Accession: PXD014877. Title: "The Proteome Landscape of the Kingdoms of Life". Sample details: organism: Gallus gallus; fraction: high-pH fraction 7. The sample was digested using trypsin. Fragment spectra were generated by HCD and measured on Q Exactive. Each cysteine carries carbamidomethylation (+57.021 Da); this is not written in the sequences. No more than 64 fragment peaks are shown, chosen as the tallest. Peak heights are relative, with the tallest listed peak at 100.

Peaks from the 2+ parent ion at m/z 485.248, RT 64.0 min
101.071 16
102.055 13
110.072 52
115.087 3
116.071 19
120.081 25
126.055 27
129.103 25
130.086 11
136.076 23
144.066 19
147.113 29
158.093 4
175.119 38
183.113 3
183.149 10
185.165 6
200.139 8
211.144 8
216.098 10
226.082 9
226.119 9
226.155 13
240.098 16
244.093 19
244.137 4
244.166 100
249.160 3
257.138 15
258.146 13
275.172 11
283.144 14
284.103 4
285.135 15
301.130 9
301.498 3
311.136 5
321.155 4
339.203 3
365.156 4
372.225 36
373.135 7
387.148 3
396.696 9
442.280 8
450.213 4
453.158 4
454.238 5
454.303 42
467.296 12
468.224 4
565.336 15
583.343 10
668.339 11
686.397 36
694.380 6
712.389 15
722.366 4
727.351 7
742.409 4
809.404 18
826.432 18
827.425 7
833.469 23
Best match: (ac)-TNEEPLPK
Certainty: very strong, 99%
Mods: acetylation on the N-terminus | Theoretical neutral mass: 968.4815 Da | Share of listed intensity explained: 41% | Bond coverage: 6 of 7 | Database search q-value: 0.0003
Assigned peaks: 244.17 [y2] | 454.30 [y4] | 147.11 [y1] | 129.10 [y1-18] | 116.07 [a1] | 144.07 [b1] | 809.40 [y7-17] | 826.43 [y7] | 240.10 [b2-18] | 565.34 [y5-18] | 712.39 [y6] | 226.16 [y2-18] | 102.06 [imm. E] | 130.09 [y1-17] | 583.34 [y5] | 373.14 [internal NEE] | 694.38 [y6-18] | 387.15 [b3]